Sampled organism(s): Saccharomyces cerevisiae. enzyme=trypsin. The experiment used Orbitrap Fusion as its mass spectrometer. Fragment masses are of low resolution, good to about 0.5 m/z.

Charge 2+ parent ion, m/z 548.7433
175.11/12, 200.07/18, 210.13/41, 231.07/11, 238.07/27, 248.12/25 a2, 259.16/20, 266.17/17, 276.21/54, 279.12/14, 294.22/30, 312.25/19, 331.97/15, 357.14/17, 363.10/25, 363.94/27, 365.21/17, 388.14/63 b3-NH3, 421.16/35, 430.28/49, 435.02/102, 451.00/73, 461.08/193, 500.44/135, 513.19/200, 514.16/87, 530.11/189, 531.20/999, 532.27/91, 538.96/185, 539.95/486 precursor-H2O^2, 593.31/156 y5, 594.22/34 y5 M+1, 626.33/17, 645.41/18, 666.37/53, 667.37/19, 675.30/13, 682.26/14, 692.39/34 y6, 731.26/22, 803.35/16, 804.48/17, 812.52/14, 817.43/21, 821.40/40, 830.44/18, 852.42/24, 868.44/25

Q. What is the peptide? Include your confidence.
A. QFEVSDDEK 95%

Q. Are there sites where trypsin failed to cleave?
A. Zero.

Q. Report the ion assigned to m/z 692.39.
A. You are looking at y6 at m/z 692.39, which corresponds to the last 6 residues (VSDDEK), charge 1+.